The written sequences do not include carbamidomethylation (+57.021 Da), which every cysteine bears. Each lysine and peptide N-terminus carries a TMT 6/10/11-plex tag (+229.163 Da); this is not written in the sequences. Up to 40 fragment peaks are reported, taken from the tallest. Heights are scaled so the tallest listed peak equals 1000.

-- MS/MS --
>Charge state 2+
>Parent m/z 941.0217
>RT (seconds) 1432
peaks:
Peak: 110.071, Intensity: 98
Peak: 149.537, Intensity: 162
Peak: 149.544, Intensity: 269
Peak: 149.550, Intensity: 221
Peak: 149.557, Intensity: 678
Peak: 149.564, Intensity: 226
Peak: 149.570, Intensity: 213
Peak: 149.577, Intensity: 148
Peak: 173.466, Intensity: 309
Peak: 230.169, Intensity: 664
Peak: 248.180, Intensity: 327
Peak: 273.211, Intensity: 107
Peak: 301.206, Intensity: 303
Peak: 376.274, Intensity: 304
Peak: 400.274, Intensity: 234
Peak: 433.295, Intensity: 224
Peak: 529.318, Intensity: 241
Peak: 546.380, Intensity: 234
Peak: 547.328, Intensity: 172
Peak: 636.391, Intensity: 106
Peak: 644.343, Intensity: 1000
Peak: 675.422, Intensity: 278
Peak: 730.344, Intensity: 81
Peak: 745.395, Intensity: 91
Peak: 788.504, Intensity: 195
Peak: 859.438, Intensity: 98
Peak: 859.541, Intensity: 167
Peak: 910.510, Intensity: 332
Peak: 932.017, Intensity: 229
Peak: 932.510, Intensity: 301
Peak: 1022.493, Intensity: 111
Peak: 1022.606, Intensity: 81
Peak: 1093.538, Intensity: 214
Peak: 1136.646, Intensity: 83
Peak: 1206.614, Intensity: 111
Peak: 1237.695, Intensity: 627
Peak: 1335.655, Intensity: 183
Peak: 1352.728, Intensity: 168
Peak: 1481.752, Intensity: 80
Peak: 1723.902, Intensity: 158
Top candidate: AVEN[Deamidated]TNYAIELGK 99%
Calculated monoisotopic mass: 1880.0297 Da
Precursor error: -0.4 ppm
Share of listed intensity explained: 64%
Bond coverage: 12 of 12
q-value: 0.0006
Neutral mass: 1880.029 Da
Labelled peaks: 376.274 -> y1 +K, 433.295 -> y2 +G, 546.380 -> y3 +L, 675.422 -> y4 +E, 788.504 -> y5 +I, 859.541 -> y6 +A, 1022.606 -> y7 +Y, 1136.646 -> y8 +N, 1237.695 -> y9 +T, 1352.728 -> y10 +N[Deamidated], 1481.752 -> y11 +E, 301.206 -> b1 +A, 400.274 -> b2 +V, 529.318 -> b3 +E, 644.343 -> b4 +N[Deamidated], 745.395 -> b5 +T, 859.438 -> b6 +N, 1022.493 -> b7 +Y, 1093.538 -> b8 +A, 1206.614 -> b9 +I, 1335.655 -> b10 +E, 273.211 -> a1, 932.017 -> prec-H2O++, 932.510 -> prec-NH3++, 230.169 -> intact tag

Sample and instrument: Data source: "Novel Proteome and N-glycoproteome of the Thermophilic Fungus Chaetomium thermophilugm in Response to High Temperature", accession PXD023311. Organism(s): Thermochaetoides thermophila. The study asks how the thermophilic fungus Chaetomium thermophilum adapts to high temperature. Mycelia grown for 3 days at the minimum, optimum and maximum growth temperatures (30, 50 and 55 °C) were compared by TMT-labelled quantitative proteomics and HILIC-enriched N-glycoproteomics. The proteins had been digested by trypsin. Fragmentation by HCD; spectra measured on Q Exactive Plus.